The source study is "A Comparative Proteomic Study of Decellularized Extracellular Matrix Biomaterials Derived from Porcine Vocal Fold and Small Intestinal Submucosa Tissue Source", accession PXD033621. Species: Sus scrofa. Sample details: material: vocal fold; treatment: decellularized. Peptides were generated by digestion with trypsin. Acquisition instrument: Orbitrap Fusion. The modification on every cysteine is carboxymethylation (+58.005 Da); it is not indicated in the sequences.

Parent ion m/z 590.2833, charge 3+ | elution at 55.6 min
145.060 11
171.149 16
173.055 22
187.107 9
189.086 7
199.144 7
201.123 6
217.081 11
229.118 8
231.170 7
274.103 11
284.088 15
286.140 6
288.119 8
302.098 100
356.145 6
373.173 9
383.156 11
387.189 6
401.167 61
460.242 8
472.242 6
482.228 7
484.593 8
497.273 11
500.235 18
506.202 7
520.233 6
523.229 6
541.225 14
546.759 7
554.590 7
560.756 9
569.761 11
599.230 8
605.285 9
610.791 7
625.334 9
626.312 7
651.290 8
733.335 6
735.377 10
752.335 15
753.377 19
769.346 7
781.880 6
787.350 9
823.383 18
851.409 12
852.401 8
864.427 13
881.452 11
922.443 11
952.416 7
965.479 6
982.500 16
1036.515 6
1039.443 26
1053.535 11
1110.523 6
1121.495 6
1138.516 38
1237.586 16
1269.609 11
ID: DGEVVSEATQQQHEVL
Confidence: very high
PTMs: none
Molecular formula: C73H117N21O30
Calculated monoisotopic mass: 1767.8275 Da
Explained intensity: 62%
Backbone bonds with an ion: 10 of 15
Observed mass: 1767.828 Da
Order not shown by the fragments: D1-G2, S6-E7, H13-E14, V15-L16
Peak annotations:
145.060,a2
171.149,internal-VV-28
173.055,b2
187.107,internal-VS
189.086,internal-SE-28
199.144,internal-VV
201.123,internal-EV-28
217.081,internal-SE
229.118,internal-EV
231.170,y2
274.103,a3
284.088,b3-18
286.140,internal-GEV
288.119,internal-SEA
302.098,b3
373.173,a4
383.156,b4-18
387.189,internal-VSEA
401.167,b4
472.242,a5
482.228,b5-18
497.273,y4
500.235,b5
523.229,internal-QQHE
625.334,y5
626.312,y11-18^2+
735.377,y6-18
769.346,b8-18
787.350,b8
864.427,y7-17
881.452,y7
965.479,y8-17
982.500,y8
1036.515,y9-17
1053.535,y9
1269.609,y11